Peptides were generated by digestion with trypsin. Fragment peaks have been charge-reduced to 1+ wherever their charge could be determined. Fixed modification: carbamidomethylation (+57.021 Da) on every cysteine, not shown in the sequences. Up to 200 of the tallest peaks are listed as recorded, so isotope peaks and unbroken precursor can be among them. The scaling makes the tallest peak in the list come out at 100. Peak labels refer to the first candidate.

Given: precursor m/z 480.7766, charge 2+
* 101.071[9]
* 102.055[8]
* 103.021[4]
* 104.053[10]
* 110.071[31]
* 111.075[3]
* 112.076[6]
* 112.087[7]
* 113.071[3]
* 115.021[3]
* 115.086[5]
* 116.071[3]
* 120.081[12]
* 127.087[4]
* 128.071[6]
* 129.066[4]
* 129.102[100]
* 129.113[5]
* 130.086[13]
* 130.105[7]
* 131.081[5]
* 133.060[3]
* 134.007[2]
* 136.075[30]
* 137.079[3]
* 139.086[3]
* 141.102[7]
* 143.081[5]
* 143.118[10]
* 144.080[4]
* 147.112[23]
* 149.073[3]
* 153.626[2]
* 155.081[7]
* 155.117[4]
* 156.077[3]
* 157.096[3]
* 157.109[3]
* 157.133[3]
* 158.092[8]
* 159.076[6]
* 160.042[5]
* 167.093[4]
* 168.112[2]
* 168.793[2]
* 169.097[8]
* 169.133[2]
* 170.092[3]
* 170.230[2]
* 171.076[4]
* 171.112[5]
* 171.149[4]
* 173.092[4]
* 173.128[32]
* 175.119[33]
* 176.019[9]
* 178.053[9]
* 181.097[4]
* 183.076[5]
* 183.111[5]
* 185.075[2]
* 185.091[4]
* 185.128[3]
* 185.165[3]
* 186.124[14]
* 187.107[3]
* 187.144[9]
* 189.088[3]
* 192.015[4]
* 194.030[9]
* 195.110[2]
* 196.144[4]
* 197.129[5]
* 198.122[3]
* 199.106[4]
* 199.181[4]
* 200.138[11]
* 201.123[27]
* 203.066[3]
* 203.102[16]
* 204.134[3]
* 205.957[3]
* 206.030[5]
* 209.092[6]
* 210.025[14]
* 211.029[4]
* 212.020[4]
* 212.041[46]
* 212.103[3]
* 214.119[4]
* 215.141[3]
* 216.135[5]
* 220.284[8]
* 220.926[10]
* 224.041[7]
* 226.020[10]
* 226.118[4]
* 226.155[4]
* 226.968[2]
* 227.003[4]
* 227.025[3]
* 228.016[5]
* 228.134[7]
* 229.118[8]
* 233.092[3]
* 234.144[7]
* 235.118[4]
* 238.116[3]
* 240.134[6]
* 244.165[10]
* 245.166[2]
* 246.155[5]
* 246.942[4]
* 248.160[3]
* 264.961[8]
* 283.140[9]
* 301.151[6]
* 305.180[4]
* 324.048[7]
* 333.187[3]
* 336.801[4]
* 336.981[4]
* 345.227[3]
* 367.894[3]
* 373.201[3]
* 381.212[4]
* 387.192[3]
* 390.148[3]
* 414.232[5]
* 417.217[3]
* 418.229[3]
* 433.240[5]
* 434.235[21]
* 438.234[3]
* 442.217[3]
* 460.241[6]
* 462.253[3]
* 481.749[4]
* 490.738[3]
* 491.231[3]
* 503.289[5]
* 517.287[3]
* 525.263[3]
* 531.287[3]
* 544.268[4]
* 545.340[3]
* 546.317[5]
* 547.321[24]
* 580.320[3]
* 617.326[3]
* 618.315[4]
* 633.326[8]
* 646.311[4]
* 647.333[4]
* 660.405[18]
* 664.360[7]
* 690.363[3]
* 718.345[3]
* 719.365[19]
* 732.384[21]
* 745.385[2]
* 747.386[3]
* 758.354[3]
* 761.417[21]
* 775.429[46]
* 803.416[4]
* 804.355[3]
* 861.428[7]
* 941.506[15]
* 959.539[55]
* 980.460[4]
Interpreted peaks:
m/z 175.119: y1
m/z 246.155: y2
m/z 333.187: y3
m/z 434.235: y4
m/z 547.321: y5
m/z 660.405: y6
m/z 775.429: y7
m/z 186.124: b2
m/z 301.151: b3
m/z 414.232: b4
m/z 157.109: y1-H2O
m/z 158.092: y1-NH3
m/z 168.112: b2-H2O
m/z 169.097: b2-NH3
m/z 283.140: b3-H2O
m/z 199.106: b4-NH3^2
m/z 112.087: R-NH3 immonium
m/z 129.113: R immonium
Assignment: GKDLLTSAR [0.99]
Modifications: none
Precursor error: -1.4 ppm
Backbone bonds with an ion: 7 of 8
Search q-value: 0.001
Precursor neutral mass: 959.539 Da
Order taken from the database: G1-K2